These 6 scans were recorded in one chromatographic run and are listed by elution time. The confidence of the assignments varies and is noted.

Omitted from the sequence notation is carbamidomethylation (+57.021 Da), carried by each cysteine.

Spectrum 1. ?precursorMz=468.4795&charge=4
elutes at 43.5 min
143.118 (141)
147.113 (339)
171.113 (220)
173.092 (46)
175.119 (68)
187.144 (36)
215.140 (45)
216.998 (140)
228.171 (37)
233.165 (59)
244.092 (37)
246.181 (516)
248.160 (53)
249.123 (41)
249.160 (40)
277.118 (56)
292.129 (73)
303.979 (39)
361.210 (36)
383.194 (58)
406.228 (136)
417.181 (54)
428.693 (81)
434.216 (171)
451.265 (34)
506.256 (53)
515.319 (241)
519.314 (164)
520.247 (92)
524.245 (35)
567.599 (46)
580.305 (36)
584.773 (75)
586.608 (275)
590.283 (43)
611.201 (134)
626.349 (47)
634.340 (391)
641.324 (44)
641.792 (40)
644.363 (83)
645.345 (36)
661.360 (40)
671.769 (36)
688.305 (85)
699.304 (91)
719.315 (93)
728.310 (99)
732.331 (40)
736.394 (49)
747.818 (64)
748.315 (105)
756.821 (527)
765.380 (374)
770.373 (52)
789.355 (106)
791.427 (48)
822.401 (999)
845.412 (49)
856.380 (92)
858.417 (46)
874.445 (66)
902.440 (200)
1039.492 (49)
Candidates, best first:
1. LGLMRDDTIHENDDVK (99%)
Modifications: none
Calculated monoisotopic mass: 1869.8891 Da
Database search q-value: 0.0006
Fragment matches:
143.118 (141) "a2"
147.113 (339) "y1"
171.113 (220) "b2"
173.092 (46) "?"
175.119 (68) "?"
187.144 (36) "?"
215.140 (45) "?"
216.998 (140) "?"
228.171 (37) "y2-H2O"
233.165 (59) "?"
244.092 (37) "?"
246.181 (516) "y2"
248.160 (53) "?"
249.123 (41) "?"
249.160 (40) "?"
277.118 (56) "?"
292.129 (73) "?"
303.979 (39) "?"
361.210 (36) "y3"
383.194 (58) "?"
406.228 (136) "?"
417.181 (54) "?"
428.693 (81) "y7^2"
434.216 (171) "?"
451.265 (34) "?"
506.256 (53) "?"
515.319 (241) "?"
519.314 (164) "?"
520.247 (92) "?"
524.245 (35) "?"
567.599 (46) "y14^3"
580.305 (36) "?"
584.773 (75) "?"
586.608 (275) "y15^3"
590.283 (43) "y5"
611.201 (134) "?"
626.349 (47) "?"
634.340 (391) "?"
641.324 (44) "?"
641.792 (40) "?"
644.363 (83) "?"
645.345 (36) "?"
661.360 (40) "?"
671.769 (36) "?"
688.305 (85) "?"
699.304 (91) "?"
719.315 (93) "y6"
728.310 (99) "?"
732.331 (40) "?"
736.394 (49) "?"
747.818 (64) "?"
748.315 (105) "?"
756.821 (527) "?"
765.380 (374) "?"
770.373 (52) "?"
789.355 (106) "?"
791.427 (48) "?"
822.401 (999) "?"
845.412 (49) "?"
856.380 (92) "y7"
858.417 (46) "?"
874.445 (66) "a8"
902.440 (200) "b8"
1039.492 (49) "?"
Probably co-isolated: LGMDISATK/2 at m/z 468.25, with y2 248.16, y4 406.23, b4 417.18, y5 519.31, y6 634.34, y7 765.38, y8 822.40

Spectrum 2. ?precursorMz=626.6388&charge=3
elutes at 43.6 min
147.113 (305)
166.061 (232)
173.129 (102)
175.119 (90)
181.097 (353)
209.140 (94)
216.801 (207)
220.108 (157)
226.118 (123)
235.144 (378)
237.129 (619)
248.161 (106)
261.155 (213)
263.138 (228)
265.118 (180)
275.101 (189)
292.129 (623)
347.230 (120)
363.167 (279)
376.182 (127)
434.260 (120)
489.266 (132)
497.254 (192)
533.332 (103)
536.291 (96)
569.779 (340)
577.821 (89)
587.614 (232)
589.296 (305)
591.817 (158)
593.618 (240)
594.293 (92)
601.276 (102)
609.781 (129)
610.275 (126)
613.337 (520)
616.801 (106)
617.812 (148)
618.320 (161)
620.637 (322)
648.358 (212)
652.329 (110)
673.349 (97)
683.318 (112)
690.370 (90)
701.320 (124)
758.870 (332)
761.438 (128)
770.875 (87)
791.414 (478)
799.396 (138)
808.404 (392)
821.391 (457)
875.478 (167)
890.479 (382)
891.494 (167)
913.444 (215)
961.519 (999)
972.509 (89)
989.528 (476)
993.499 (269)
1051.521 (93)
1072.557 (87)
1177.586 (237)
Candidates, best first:
1. VHTDFTPSPYDRDSLK (90%)
Modifications: none
Calculated monoisotopic mass: 1876.8955 Da
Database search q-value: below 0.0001
Fragment matches:
147.113 (305) "y1"
166.061 (232) "?"
173.129 (102) "?"
175.119 (90) "?"
181.097 (353) "?"
209.140 (94) "a2"
216.801 (207) "?"
220.108 (157) "?"
226.118 (123) "?"
235.144 (378) "?"
237.129 (619) "?"
248.161 (106) "?"
261.155 (213) "?"
263.138 (228) "?"
265.118 (180) "?"
275.101 (189) "?"
292.129 (623) "?"
347.230 (120) "y3"
363.167 (279) "?"
376.182 (127) "?"
434.260 (120) "?"
489.266 (132) "?"
497.254 (192) "y8^2"
533.332 (103) "?"
536.291 (96) "?"
569.779 (340) "?"
577.821 (89) "?"
587.614 (232) "?"
589.296 (305) "y10^2"
591.817 (158) "?"
593.618 (240) "y15^3"
594.293 (92) "?"
601.276 (102) "?"
609.781 (129) "?"
610.275 (126) "?"
613.337 (520) "?"
616.801 (106) "?"
617.812 (148) "?"
618.320 (161) "?"
620.637 (322) "precursor-H2O^3"
648.358 (212) "?"
652.329 (110) "?"
673.349 (97) "?"
683.318 (112) "b6-H2O"
690.370 (90) "?"
701.320 (124) "b6"
758.870 (332) "?"
761.438 (128) "?"
770.875 (87) "y13^2"
791.414 (478) "?"
799.396 (138) "?"
808.404 (392) "?"
821.391 (457) "y14^2"
875.478 (167) "?"
890.479 (382) "?"
891.494 (167) "?"
913.444 (215) "?"
961.519 (999) "?"
972.509 (89) "?"
989.528 (476) "?"
993.499 (269) "y8"
1051.521 (93) "?"
1072.557 (87) "?"
1177.586 (237) "y10"
Probably co-isolated: NPQNFYLDNK/2 at m/z 626.80, with y2 261.16, y3 376.18, y4 489.27, b5 601.28, y5 652.33, y6 799.40, y7 913.44

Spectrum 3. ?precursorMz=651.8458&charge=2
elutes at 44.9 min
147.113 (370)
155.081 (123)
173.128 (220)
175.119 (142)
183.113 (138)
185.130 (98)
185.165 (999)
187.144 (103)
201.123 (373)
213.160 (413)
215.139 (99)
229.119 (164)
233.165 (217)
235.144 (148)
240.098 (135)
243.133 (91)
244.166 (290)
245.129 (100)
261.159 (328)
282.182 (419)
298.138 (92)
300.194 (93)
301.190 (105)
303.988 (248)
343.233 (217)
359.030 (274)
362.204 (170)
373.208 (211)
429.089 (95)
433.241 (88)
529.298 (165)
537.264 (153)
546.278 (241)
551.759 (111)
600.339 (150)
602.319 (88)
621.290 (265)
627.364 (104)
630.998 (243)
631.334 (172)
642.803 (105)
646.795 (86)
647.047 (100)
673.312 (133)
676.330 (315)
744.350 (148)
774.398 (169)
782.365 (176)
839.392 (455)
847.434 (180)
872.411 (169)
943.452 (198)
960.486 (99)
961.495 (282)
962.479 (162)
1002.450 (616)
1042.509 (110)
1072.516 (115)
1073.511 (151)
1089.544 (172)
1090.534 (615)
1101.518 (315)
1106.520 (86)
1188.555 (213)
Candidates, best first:
1. VIENGYFHPVK (99%)
Modifications: none
Calculated monoisotopic mass: 1301.6768 Da
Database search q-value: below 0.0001
Fragment matches:
147.113 (370) "y1"
155.081 (123) "?"
173.128 (220) "?"
175.119 (142) "?"
183.113 (138) "?"
185.130 (98) "?"
185.165 (999) "a2"
187.144 (103) "?"
201.123 (373) "?"
213.160 (413) "b2"
215.139 (99) "?"
229.119 (164) "?"
233.165 (217) "?"
235.144 (148) "?"
240.098 (135) "?"
243.133 (91) "?"
244.166 (290) "?"
245.129 (100) "?"
261.159 (328) "?"
282.182 (419) "?"
298.138 (92) "?"
300.194 (93) "?"
301.190 (105) "?"
303.988 (248) "?"
343.233 (217) "y3"
359.030 (274) "?"
362.204 (170) "?"
373.208 (211) "?"
429.089 (95) "?"
433.241 (88) "?"
529.298 (165) "?"
537.264 (153) "y9-NH3^2"
546.278 (241) "?"
551.759 (111) "?"
600.339 (150) "?"
602.319 (88) "y10^2"
621.290 (265) "?"
627.364 (104) "y5"
630.998 (243) "?"
631.334 (172) "?"
642.803 (105) "?"
646.795 (86) "?"
647.047 (100) "?"
673.312 (133) "?"
676.330 (315) "b6"
744.350 (148) "?"
774.398 (169) "?"
782.365 (176) "?"
839.392 (455) "?"
847.434 (180) "?"
872.411 (169) "?"
943.452 (198) "?"
960.486 (99) "?"
961.495 (282) "y8"
962.479 (162) "?"
1002.450 (616) "?"
1042.509 (110) "?"
1072.516 (115) "y9-H2O"
1073.511 (151) "y9-NH3"
1089.544 (172) "?"
1090.534 (615) "y9"
1101.518 (315) "?"
1106.520 (86) "?"
1188.555 (213) "?"
Probably co-isolated: ISVYYNEATGGK/2 at m/z 651.32, with b2 201.12, y3 261.16, b3 300.19, y4 362.20, y5 433.24, y8 839.39, y9 1002.45, y10 1101.52, y11 1188.56

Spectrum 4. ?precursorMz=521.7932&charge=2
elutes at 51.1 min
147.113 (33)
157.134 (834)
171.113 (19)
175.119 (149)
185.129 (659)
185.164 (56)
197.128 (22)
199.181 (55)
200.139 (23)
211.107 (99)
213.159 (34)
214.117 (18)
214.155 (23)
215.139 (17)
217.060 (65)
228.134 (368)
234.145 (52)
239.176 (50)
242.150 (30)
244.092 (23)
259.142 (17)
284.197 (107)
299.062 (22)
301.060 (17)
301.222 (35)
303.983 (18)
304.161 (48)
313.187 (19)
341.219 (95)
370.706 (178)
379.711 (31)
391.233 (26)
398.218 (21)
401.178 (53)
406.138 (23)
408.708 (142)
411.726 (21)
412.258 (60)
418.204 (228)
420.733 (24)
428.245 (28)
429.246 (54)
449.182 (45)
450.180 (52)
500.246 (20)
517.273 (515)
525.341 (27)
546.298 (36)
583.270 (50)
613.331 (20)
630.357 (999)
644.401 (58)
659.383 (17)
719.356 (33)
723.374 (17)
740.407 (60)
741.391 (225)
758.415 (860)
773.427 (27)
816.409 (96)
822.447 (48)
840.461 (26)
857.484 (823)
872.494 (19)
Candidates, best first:
1. LLPGLEADSK (35%)
2. another sequence or form (65%)
Fragment matches:
147.113 (33) "y1"
157.134 (834) "?"
171.113 (19) "?"
175.119 (149) "?"
185.129 (659) "?"
185.164 (56) "?"
197.128 (22) "?"
199.181 (55) "a2"
200.139 (23) "?"
211.107 (99) "?"
213.159 (34) "?"
214.117 (18) "?"
214.155 (23) "?"
215.139 (17) "?"
217.060 (65) "?"
228.134 (368) "?"
234.145 (52) "y2"
239.176 (50) "?"
242.150 (30) "?"
244.092 (23) "?"
259.142 (17) "?"
284.197 (107) "?"
299.062 (22) "?"
301.060 (17) "?"
301.222 (35) "?"
303.983 (18) "?"
304.161 (48) "?"
313.187 (19) "?"
341.219 (95) "?"
370.706 (178) "?"
379.711 (31) "?"
391.233 (26) "?"
398.218 (21) "?"
401.178 (53) "?"
406.138 (23) "?"
408.708 (142) "y8^2"
411.726 (21) "?"
412.258 (60) "?"
418.204 (228) "?"
420.733 (24) "?"
428.245 (28) "?"
429.246 (54) "?"
449.182 (45) "?"
450.180 (52) "?"
500.246 (20) "?"
517.273 (515) "?"
525.341 (27) "?"
546.298 (36) "?"
583.270 (50) "?"
613.331 (20) "?"
630.357 (999) "?"
644.401 (58) "?"
659.383 (17) "?"
719.356 (33) "y7"
723.374 (17) "?"
740.407 (60) "?"
741.391 (225) "?"
758.415 (860) "?"
773.427 (27) "?"
816.409 (96) "y8"
822.447 (48) "?"
840.461 (26) "?"
857.484 (823) "?"
872.494 (19) "?"

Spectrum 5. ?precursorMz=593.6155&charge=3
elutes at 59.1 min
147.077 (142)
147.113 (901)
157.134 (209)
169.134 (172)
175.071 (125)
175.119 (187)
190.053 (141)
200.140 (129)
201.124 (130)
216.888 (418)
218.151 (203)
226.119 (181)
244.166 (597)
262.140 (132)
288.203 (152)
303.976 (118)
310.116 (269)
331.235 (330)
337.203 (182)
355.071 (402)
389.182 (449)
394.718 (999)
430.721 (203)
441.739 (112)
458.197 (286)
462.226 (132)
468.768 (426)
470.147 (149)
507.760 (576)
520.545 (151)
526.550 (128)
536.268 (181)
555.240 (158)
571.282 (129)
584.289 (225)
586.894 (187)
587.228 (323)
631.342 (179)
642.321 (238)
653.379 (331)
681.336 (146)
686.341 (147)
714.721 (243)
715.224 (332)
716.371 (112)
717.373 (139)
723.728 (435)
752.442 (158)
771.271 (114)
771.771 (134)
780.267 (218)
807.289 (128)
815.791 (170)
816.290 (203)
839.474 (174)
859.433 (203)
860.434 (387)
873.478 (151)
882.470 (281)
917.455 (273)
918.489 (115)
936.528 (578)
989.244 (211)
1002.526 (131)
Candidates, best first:
1. SSNEFDYPSVGQLAHK (90%)
Modifications: none
Calculated monoisotopic mass: 1777.8271 Da
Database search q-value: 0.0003
Fragment matches:
147.077 (142) "a2"
147.113 (901) "y1"
157.134 (209) "?"
169.134 (172) "?"
175.071 (125) "b2"
175.119 (187) "?"
190.053 (141) "?"
200.140 (129) "?"
201.124 (130) "?"
216.888 (418) "?"
218.151 (203) "?"
226.119 (181) "?"
244.166 (597) "?"
262.140 (132) "?"
288.203 (152) "?"
303.976 (118) "?"
310.116 (269) "?"
331.235 (330) "?"
337.203 (182) "?"
355.071 (402) "?"
389.182 (449) "?"
394.718 (999) "?"
430.721 (203) "?"
441.739 (112) "?"
458.197 (286) "?"
462.226 (132) "?"
468.768 (426) "y9^2"
470.147 (149) "?"
507.760 (576) "?"
520.545 (151) "?"
526.550 (128) "?"
536.268 (181) "?"
555.240 (158) "?"
571.282 (129) "?"
584.289 (225) "?"
586.894 (187) "?"
587.228 (323) "?"
631.342 (179) "?"
642.321 (238) "?"
653.379 (331) "y6"
681.336 (146) "?"
686.341 (147) "?"
714.721 (243) "?"
715.224 (332) "?"
716.371 (112) "?"
717.373 (139) "?"
723.728 (435) "?"
752.442 (158) "y7"
771.271 (114) "?"
771.771 (134) "?"
780.267 (218) "?"
807.289 (128) "?"
815.791 (170) "?"
816.290 (203) "?"
839.474 (174) "y8"
859.433 (203) "?"
860.434 (387) "?"
873.478 (151) "?"
882.470 (281) "?"
917.455 (273) "?"
918.489 (115) "?"
936.528 (578) "y9"
989.244 (211) "?"
1002.526 (131) "?"

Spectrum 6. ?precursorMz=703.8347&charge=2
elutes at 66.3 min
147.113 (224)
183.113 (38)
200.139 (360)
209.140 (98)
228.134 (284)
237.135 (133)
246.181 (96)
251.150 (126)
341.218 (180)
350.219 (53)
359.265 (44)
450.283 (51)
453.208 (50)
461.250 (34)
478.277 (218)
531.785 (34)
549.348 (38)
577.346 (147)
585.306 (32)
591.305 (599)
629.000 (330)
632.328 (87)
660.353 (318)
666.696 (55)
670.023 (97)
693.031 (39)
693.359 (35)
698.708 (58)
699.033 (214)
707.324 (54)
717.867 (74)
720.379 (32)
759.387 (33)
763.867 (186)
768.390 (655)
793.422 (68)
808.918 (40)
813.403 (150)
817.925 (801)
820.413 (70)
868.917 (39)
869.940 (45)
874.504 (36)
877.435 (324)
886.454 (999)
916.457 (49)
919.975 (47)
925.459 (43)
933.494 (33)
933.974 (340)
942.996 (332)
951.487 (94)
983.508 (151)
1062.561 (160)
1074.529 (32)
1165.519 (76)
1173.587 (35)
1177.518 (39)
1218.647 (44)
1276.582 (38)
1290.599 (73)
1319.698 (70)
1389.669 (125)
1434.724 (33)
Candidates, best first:
1. IQSLNWEEMEK (60%)
2. another sequence or form (40%)
Fragment matches:
147.113 (224) "y1"
183.113 (38) "?"
200.139 (360) "?"
209.140 (98) "?"
228.134 (284) "?"
237.135 (133) "?"
246.181 (96) "?"
251.150 (126) "?"
341.218 (180) "?"
350.219 (53) "?"
359.265 (44) "?"
450.283 (51) "?"
453.208 (50) "?"
461.250 (34) "?"
478.277 (218) "?"
531.785 (34) "?"
549.348 (38) "?"
577.346 (147) "?"
585.306 (32) "?"
591.305 (599) "?"
629.000 (330) "?"
632.328 (87) "?"
660.353 (318) "?"
666.696 (55) "?"
670.023 (97) "?"
693.031 (39) "?"
693.359 (35) "?"
698.708 (58) "?"
699.033 (214) "?"
707.324 (54) "?"
717.867 (74) "?"
720.379 (32) "?"
759.387 (33) "?"
763.867 (186) "?"
768.390 (655) "?"
793.422 (68) "?"
808.918 (40) "?"
813.403 (150) "?"
817.925 (801) "?"
820.413 (70) "?"
868.917 (39) "?"
869.940 (45) "?"
874.504 (36) "?"
877.435 (324) "?"
886.454 (999) "?"
916.457 (49) "?"
919.975 (47) "?"
925.459 (43) "?"
933.494 (33) "?"
933.974 (340) "?"
942.996 (332) "?"
951.487 (94) "?"
983.508 (151) "?"
1062.561 (160) "?"
1074.529 (32) "?"
1165.519 (76) "y9"
1173.587 (35) "?"
1177.518 (39) "?"
1218.647 (44) "?"
1276.582 (38) "?"
1290.599 (73) "?"
1319.698 (70) "?"
1389.669 (125) "?"
1434.724 (33) "?"

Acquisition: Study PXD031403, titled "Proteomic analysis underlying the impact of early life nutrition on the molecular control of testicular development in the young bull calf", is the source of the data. Sample origin: Bos taurus. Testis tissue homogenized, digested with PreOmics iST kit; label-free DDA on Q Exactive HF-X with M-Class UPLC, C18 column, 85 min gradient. The sample: material: testes parenchyma. enzyme=trypsin. Method used for fragmentation: HCD.